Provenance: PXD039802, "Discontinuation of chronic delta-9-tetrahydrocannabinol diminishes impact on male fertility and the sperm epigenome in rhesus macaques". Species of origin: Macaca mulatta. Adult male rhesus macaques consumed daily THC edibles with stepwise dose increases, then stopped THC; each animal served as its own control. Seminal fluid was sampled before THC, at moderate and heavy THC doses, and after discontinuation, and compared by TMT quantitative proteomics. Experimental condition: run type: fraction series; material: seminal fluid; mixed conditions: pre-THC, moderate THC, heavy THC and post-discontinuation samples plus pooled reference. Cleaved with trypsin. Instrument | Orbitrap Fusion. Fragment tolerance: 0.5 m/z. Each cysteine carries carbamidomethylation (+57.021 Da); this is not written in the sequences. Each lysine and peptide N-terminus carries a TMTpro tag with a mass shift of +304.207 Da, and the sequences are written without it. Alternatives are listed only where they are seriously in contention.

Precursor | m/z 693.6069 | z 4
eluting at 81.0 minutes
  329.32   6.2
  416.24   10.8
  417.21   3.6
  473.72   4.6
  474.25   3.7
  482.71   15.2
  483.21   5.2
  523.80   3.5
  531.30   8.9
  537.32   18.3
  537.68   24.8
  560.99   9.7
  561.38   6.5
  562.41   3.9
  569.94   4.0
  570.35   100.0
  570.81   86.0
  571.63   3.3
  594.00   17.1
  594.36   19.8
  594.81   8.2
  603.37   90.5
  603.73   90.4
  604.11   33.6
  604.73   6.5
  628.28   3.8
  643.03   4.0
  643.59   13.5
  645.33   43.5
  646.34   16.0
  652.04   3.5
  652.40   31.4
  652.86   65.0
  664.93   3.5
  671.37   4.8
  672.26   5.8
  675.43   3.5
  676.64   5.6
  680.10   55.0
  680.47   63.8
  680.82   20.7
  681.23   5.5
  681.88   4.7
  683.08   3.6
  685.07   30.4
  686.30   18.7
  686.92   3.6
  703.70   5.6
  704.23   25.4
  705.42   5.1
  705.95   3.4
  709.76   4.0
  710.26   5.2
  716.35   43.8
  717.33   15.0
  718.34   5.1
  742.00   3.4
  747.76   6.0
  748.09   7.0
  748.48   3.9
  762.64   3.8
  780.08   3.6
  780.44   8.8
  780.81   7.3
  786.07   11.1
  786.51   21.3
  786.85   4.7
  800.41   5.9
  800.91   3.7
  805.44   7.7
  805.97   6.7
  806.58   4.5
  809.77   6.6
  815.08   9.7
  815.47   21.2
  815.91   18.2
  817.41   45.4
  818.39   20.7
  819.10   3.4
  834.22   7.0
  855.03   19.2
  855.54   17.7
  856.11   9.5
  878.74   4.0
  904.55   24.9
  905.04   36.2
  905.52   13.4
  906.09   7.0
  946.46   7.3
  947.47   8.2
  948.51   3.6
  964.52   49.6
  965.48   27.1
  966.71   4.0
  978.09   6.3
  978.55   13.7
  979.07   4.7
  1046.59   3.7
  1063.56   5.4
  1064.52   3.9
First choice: SLGISPFHEHAEVVFTANDSGPR 0.99
Modified residues: only the fixed ones | Chemical formula: C117[13C]7H188N32[15N]2O38 | Calculated mass: 2770.3999 Da | Neutral mass: 2770.398 Da
Peak assignments: y(3) 329.32, y(4) 416.24, y(4) M+1 417.21, y(9)^2+ 482.71, y(5) 531.30, b(13)^3+ 570.35, b(14)^3+ 603.37, y(6) 645.33, b(15)^3+ 652.40, b(4) 675.43, y(7) 716.35, y(7) M+1 717.33, b(5) 762.64, y(15)^2+ 815.08, y(8) 817.41, y(8) M+1 818.39, b(13)^2+ 855.03, b(14)^2+ 904.55, y(9)-NH3 947.47, y(9)-NH3 M+1 948.51, y(9) 964.52, y(9) M+1 965.48, y(10) 1063.56, y(10) M+1 1064.52